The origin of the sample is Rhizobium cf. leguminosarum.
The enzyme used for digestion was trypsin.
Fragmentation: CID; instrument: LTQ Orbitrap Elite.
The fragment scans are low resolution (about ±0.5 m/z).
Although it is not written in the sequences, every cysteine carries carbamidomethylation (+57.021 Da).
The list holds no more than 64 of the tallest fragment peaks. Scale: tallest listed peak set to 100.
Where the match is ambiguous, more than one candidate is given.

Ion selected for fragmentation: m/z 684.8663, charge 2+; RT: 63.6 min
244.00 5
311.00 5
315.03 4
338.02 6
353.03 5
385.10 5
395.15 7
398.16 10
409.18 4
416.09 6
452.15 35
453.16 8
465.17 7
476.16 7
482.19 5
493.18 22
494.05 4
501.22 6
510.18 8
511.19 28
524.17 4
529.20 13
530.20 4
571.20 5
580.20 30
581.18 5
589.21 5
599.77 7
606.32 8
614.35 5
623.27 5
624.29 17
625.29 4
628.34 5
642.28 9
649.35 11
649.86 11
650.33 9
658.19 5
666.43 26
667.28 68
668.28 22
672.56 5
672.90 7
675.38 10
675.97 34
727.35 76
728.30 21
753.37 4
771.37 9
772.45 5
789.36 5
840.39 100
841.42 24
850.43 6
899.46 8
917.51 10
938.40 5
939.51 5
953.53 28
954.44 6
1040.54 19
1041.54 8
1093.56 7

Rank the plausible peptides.
IGGTSILFQGGYR [99%]

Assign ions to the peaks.
338.02: y(2), 395.15: y(3), 398.16: b(5)-H2O, 416.09: b(5), 452.15: y(4), 453.16: y(4)+i, 501.22: a(6), 511.19: b(6)-H2O, 529.20: b(6), 530.20: b(6)+i, 580.20: y(5), 581.18: y(5)+i, 599.77: y(11)²⁺, 614.35: a(7), 624.29: b(7)-H2O, 625.29: b(7)-H2O+i, 628.34: y(12)²⁺, 642.28: b(7), 675.97: prec-H2O²⁺, 727.35: y(6), 728.30: y(6)+i, 771.37: b(8)-H2O, 772.45: b(8)-H2O+i, 789.36: b(8), 840.39: y(7), 841.42: y(7)+i, 899.46: b(9)-H2O, 917.51: b(9), 953.53: y(8), 954.44: y(8)+i, 1040.54: y(9), 1041.54: y(9)+i

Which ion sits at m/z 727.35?
The peak at m/z 727.35 belongs to y(6), i.e. the last 6 residues (FQGGYR), charge 1+.

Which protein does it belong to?
Hemoglobin/transferrin/lactoferrin receptor protein (GGI64_002842, A0A7Z0DYN4, Rhizobium leguminosarum), residues 215 to 227 (not unique: other genes encoding it, 4).